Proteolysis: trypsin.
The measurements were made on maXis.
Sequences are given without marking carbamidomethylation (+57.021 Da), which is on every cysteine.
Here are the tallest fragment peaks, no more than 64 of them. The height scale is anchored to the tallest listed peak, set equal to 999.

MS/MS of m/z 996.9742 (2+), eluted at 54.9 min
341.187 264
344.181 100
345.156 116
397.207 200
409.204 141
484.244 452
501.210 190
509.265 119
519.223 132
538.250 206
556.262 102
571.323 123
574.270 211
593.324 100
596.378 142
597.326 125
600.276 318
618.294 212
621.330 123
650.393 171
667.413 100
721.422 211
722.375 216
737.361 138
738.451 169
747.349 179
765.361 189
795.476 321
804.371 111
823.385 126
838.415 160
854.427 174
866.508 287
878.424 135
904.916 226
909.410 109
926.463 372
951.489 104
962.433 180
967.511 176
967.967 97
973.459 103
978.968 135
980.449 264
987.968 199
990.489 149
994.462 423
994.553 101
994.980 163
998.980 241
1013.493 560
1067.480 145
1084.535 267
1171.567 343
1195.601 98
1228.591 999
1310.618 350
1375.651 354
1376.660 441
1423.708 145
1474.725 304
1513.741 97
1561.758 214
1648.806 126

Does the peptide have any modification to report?
Yes, specifically oxidation on M16.

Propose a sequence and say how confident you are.
LACSSVFGSASGFTDM[Oxidation]LVK [99%]

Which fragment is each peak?
b3+ (345.156), b5-H2O+ (501.210), b5+ (519.223), b6-H2O+ (600.276), b6+ (618.294), y5+ (621.330), y6+ (722.375), a7+ (737.361), b7-H2O+ (747.349), b7+ (765.361), b8-H2O+ (804.371), y17++ (904.916), b9+ (909.410), y8+ (926.463), b10-H2O+ (962.433), b10+ (980.449), parent-H2O++ (987.968), y9+ (1013.493), b11+ (1067.480), y10+ (1084.535), y11+ (1171.567), y12+ (1228.591), y13+ (1375.651), y13+ isotope (1376.660), y14+ (1474.725), y15+ (1561.758), y16+ (1648.806)

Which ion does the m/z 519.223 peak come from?
m/z 519.223 is assigned as b5+, that is, the first 5 residues (LACSS), charge 1+.

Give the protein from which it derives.
110 kDa U5 small nuclear ribonucleoprotein component CLO (CLO, Q9LNC5), residues 432 to 450 (not unique: other genes encoding it, 9).

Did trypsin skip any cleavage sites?
Count: 0.